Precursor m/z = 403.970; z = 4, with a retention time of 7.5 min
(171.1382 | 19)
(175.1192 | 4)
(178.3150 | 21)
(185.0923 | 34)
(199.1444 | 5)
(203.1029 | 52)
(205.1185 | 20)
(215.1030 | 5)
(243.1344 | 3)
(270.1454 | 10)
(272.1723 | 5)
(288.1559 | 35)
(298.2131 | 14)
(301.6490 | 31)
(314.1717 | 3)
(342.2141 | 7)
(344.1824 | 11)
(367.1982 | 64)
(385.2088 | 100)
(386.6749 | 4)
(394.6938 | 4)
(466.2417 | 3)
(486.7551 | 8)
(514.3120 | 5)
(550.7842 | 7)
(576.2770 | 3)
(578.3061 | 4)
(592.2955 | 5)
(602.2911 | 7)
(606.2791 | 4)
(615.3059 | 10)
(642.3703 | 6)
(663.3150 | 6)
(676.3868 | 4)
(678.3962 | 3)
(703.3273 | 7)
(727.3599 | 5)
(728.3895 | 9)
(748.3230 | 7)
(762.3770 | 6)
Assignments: 175.1192 -> y1, 514.3120 -> z4, 642.3703 -> z5, 578.3061 -> c5, 486.7551 -> c8(2+), 550.7842 -> c9(2+), 615.3059 -> c10(2+), 728.3895 -> c12(2+)
Interpretation: QTHPPHEKQELLR, probability 0.90
Mods: none | Chemical formula: C70H113N23O21 | Calculated monoisotopic mass: 1611.8481 Da | Explained intensity: 9% | Cleavages seen: 5 of 12 | Measured neutral mass: 1611.851 Da

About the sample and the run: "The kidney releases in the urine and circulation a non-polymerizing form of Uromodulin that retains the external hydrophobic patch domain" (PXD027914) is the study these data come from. The sample was taken from Homo sapiens. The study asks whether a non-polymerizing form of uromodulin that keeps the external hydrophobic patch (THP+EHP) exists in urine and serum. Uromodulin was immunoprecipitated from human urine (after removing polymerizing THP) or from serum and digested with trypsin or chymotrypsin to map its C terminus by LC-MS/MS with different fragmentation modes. Sample conditions: method: Orbitrap Fusion Lumos, trypsin digest, EThcD. Digest: trypsin. Fragmentation | EThcD.